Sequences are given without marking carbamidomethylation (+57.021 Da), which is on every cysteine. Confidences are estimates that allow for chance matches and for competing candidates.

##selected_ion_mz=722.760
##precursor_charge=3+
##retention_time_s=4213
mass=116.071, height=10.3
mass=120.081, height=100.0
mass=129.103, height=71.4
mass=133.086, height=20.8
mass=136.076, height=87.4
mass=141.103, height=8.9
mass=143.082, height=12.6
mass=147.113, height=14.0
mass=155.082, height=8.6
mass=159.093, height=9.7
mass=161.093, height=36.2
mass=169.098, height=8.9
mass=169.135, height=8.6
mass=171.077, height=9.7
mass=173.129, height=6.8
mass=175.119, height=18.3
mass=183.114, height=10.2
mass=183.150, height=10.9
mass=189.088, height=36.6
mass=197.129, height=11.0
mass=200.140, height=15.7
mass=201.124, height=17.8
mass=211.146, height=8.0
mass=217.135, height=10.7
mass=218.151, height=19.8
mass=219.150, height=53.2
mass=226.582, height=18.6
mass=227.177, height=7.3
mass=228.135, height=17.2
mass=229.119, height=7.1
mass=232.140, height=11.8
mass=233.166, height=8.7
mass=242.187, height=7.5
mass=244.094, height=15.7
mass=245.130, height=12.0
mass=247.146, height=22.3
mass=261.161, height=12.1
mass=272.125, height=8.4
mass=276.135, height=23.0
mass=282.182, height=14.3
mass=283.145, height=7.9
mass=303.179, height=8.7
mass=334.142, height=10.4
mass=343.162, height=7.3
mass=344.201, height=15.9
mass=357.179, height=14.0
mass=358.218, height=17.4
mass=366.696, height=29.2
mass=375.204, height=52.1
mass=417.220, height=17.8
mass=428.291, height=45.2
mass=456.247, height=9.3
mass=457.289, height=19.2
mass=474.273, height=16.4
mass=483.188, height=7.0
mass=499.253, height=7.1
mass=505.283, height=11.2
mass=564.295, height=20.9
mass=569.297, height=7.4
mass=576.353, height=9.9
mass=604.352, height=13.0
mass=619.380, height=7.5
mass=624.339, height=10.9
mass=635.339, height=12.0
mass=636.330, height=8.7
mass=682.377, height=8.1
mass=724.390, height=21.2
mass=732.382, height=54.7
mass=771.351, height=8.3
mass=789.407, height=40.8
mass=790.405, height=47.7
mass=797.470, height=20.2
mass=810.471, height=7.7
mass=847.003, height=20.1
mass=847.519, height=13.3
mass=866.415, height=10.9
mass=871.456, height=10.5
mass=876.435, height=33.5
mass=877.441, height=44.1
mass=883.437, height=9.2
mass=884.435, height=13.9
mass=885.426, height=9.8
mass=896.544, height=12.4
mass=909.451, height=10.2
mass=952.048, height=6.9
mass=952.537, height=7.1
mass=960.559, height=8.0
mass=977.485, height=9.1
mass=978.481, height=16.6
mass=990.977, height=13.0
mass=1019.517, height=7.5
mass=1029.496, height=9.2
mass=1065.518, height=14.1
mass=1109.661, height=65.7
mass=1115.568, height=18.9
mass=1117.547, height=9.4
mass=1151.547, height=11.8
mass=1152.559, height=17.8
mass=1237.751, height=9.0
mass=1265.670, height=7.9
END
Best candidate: VFQVVGDALKPALDTALPIAK
Probability correct: 0.90
Mods: none
Formula: C101H168N24O28
Bond coverage: 9 of 20
Peak labels: 147.113 y1; 218.151 y2; 428.291 y4; 1109.661 y11; 1237.751 y12; 619.380 y12²⁺; 797.470 y16²⁺; 847.003 y17²⁺; 896.544 y18²⁺; 960.559 y19²⁺; 247.146 b2; 375.204 b3; 474.273 b4; 129.103 y1-H2O; 200.140 y2-H2O; 201.124 y2-NH3; 810.471 y8-H2O; 952.048 y19-NH3²⁺; 604.352 b12-H2O²⁺; 219.150 a2; 244.094 GDA internal; 272.125 VGD internal; 282.182 PAL internal; 343.162 VGDA internal; 357.179 GDAL internal; 569.297 PALDTA internal; 120.081 F immonium

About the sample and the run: Sample source (organism): Arabidopsis thaliana. Sample details: strain: Col-0; genotype: wild type; treatment: 15N metabolic labelling. Proteolytic enzyme: trypsin. Instrument: Orbitrap Exploris 240 (fragmentation by HCD).